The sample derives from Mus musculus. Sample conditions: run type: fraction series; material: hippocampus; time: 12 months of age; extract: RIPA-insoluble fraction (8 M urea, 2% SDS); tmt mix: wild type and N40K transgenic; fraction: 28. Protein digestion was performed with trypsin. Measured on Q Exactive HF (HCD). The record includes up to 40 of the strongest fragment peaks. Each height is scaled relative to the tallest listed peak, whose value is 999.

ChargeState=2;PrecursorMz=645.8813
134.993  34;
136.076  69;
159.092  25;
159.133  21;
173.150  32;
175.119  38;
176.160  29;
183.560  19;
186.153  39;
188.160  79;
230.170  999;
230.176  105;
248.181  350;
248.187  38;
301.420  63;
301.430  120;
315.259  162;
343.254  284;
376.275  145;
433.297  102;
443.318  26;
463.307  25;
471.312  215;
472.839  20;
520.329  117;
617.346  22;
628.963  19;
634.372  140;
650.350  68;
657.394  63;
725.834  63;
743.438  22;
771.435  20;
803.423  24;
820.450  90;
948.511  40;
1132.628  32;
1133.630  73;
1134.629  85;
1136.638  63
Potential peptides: {"(tmt)-LQWNGSK(tmt)": "99%"}
Mods: a TMT 6/10/11-plex tag on the N-terminus and a TMT 6/10/11-plex tag on K7
Formula: C53[13C]8H97N13[15N]2O15
Theoretical neutral mass: 1289.7498 Da
Matched intensity: 61%
Cleavages seen: 6 of 6
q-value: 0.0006
Source protein: Sodium channel regulatory subunit beta-3 (Scn3b, Q8BHK2)
Protein positions: 92-98
Assignments: 159.092: W immonium; 230.170: tag ion; 315.259: a1; 343.254: b1; 376.275: y1; 443.318: a2; 463.307: y2; 471.312: b2; 520.329: y3; 617.346: y4-NH3; 634.372: y4; 657.394: b3; 743.438: a4; 771.435: b4; 803.423: y5-NH3; 820.450: y5; 948.511: y6